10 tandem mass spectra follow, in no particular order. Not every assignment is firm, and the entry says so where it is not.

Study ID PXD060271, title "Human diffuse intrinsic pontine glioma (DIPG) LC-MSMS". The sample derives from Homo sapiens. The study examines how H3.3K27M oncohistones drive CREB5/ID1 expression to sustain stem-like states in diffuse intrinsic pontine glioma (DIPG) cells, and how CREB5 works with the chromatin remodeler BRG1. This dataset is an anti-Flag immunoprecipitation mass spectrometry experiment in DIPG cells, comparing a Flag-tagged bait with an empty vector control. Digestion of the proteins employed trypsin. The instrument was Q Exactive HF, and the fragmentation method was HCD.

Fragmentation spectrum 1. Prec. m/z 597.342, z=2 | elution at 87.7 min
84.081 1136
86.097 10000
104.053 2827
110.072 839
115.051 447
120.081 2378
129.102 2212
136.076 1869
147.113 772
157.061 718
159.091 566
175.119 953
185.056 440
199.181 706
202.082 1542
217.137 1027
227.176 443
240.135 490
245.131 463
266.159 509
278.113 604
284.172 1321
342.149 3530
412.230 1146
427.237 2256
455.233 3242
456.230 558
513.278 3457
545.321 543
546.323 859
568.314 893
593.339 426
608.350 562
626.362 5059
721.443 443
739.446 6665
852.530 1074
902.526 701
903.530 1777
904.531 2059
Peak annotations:
147.11: y1
284.17: y2
412.23: y4
513.28: y5
626.36: y6
739.45: y7
852.53: y8
342.15: b3
455.23: b4
568.31: b5
129.10: y1-H2O
266.16: y2-H2O
608.35: y6-H2O
721.44: y7-H2O
427.24: a4
199.18: internal IL-CO
217.14: internal MI-CO
227.18: internal IL
245.13: internal MI
84.08: imm(K-NH3)
86.10: imm(L/I)
104.05: imm(M)
110.07: imm(H)
Top hit: (pyro)-EVMILITGAHK
Confidence: 0.75
Other possibilities: none

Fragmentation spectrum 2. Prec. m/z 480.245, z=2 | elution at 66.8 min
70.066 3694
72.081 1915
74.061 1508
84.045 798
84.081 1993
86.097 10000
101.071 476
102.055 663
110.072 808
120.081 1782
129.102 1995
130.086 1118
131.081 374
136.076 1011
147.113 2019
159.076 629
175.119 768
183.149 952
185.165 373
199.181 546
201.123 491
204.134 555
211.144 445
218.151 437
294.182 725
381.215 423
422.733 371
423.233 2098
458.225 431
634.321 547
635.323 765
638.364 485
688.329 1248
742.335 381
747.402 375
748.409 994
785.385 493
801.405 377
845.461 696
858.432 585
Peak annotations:
147.11: y1
218.15: y2
688.33: y6
801.41: y7
858.43: y8
159.08: b2
742.34: b7
129.10: y1-H2O
130.09: y1-NH3
201.12: y2-NH3
74.06: a1
131.08: a2
72.08: imm(V)
84.08: imm(K-NH3)
86.10: imm(L/I)
120.08: imm(F)
Top hit: TGISDVFAK with a sodium ion in place of a proton (+21.982 Da) (unlocalised)
Confidence: 0.90
Other possibilities: none
Protein match: Nucleolin (NCL, P19338)
Location: 325-333

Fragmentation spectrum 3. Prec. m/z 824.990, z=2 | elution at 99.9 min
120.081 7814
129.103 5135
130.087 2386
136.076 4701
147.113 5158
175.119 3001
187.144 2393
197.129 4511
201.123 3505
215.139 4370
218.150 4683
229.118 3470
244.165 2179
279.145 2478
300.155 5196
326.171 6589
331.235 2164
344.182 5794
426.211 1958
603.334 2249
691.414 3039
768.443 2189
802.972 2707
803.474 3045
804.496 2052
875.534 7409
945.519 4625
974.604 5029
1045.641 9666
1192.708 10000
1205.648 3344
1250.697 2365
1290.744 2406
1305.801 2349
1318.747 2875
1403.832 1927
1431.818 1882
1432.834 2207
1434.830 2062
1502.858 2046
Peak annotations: no assignments
Top hit: unknown

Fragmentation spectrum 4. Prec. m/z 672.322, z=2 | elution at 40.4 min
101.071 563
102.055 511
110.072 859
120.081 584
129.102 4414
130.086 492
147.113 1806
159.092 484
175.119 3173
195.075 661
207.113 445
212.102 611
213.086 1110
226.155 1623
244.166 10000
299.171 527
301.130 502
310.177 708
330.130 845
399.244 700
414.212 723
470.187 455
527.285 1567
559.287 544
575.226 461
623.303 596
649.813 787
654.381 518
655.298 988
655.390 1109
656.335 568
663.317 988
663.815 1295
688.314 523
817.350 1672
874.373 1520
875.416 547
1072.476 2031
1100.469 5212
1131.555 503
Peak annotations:
147.11: y1
244.17: y2
527.29: y5
656.34: y6
575.23: b4
688.31: b5
817.35: b6
874.37: b7
1100.47: b9
129.10: y1-H2O
130.09: y1-NH3
226.16: y2-H2O
1072.48: a9
663.32: precursor-H2O 2+
102.06: imm(E)
663.82: precursor-H2O 2+ isotope
Top hit: C(cam)R(me)DELEGPEPK
Confidence: 0.40
Other possibilities: C(cam)RD(me)ELEGPEPK [0.25]; C(cam)RDE(me)LEGPEPK [0.20]
Protein match: Leucine zipper putative tumor suppressor 1 (LZTS1, Q9Y250)
Location: 302-312

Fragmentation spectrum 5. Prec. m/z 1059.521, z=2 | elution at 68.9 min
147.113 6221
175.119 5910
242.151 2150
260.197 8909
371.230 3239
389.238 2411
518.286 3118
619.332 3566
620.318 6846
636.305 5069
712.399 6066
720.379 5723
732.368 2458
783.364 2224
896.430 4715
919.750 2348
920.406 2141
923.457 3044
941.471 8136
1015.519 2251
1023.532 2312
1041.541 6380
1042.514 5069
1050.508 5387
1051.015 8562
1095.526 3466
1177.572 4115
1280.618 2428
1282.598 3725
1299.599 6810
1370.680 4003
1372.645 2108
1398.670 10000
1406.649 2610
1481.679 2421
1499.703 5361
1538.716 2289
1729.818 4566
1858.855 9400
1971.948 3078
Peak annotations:
147.11: y1
260.20: y2
389.24: y3
518.29: y4
619.33: y5
720.38: y6
1023.53: y9
1177.57: y11
1406.65: y13
712.40: b6
941.47: b8
1299.60: b12
1398.67: b13
1499.70: b14
1729.82: b16
1858.86: b17
1971.95: b18
371.23: y3-H2O
923.46: b8-H2O
1370.68: a13
1050.51: precursor-H2O 2+
1051.02: precursor-NH3 2+
Top hit: IVDRIDNDGD(-h2o)GFVTTEELK
Confidence: 0.85
Other possibilities: none
Modified residues: dehydration on D10
Chemical formula: C91H144N24O34
Calculated mass: 2117.0277 Da
Matched intensity: 65%
Protein match: Reticulocalbin-1 (RCN1, Q15293)
Location: 87-105

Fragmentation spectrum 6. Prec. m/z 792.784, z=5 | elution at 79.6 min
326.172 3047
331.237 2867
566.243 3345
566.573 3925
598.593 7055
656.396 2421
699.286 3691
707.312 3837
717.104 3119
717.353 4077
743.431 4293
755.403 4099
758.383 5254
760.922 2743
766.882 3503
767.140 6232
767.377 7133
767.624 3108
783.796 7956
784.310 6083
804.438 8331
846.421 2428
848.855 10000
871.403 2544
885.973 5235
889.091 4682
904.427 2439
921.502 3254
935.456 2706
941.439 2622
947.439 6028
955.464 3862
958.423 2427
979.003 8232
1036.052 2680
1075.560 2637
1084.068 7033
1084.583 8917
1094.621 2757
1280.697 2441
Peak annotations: no assignments
Top hit: no reliable match

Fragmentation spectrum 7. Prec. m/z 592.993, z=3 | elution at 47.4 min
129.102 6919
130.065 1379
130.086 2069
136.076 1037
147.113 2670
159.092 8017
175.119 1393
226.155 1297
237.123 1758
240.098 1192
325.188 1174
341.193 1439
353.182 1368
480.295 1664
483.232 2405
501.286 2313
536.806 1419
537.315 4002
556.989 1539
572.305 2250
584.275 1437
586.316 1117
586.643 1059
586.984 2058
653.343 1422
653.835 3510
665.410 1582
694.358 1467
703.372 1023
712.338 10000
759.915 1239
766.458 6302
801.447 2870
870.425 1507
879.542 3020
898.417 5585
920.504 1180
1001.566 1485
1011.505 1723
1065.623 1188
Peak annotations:
147.11: y1
341.19: y2
537.32: y4
665.41: y5
766.46: y6
879.54: y7
1065.62: y8
483.23: b4
584.28: b5
712.34: b6
898.42: b7
1011.51: b8
129.10: y1-H2O
130.09: y1-NH3
870.43: a7
586.98: precursor-H2O 3+
226.16: internal KP
159.09: imm(W)
Top hit: RNPDTQWITKPVH(cam)K
Confidence: 0.75
Other possibilities: none

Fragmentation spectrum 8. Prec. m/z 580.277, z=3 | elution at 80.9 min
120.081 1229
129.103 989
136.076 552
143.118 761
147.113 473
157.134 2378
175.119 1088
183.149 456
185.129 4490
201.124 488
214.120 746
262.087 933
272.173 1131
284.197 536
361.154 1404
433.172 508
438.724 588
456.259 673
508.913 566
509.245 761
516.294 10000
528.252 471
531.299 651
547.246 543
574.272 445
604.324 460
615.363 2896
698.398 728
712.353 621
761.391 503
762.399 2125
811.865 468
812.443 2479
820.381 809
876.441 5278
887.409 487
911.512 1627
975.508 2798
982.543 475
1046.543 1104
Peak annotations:
175.12: y1
531.30: y4
761.39: y6
508.91: y13 3+
820.38: y14 2+
811.87: y14-NH3 2+
574.27: precursor-H2O 3+
509.25: y13 3+ isotope
Top hit: VDNIQAGELTEGIWR with a potassium ion in place of a proton (+37.956 Da) (unlocalised)
Confidence: 0.40
Other possibilities: none

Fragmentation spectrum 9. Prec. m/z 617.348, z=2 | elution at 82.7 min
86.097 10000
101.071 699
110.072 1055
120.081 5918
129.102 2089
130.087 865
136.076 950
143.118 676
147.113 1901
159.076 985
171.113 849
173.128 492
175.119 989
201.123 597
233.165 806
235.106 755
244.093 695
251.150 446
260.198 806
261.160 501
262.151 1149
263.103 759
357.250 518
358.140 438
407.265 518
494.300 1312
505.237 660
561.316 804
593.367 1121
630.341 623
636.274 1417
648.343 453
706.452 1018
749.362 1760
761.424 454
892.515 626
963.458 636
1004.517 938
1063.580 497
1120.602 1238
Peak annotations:
147.11: y1
260.20: y2
407.27: y3
494.30: y4
593.37: y5
706.45: y6
892.52: y7
1063.58: y9
1120.60: y10
171.11: b2
129.10: y1-H2O
130.09: y1-NH3
143.12: a2
233.17: internal FL-CO
235.11: internal SF
261.16: internal FL
86.10: imm(L/I)
120.08: imm(F)
Top hit: LGGNE(cam)IVSFLK
Confidence: 0.90
Other possibilities: none
Modified residues: carbamidomethylation on E5
Chemical formula: C56H92N14O17
Calculated mass: 1232.6765 Da
Matched intensity: 64%
Protein match: Dolichol-phosphate mannosyltransferase subunit 1 (DPM1, O60762)
Location: 241-251

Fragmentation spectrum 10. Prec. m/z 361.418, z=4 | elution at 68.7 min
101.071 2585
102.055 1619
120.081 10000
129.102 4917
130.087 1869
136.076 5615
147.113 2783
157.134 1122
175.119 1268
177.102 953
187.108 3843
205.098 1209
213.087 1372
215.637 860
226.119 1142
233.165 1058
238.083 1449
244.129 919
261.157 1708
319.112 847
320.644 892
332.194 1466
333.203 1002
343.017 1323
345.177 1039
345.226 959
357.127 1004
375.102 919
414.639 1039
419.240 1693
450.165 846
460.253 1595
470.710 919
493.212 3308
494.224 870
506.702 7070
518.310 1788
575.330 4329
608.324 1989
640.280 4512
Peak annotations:
147.11: y1
261.16: y2
332.19: y3
129.10: y1-H2O
130.09: y1-NH3
244.13: y2-NH3
157.13: a2
136.08: imm(Y)
Top hit: LAPDYDALDVANK, carrying a calcium ion in place of two protons (+37.947 Da) at an undetermined site
Confidence: 0.40
Other possibilities: none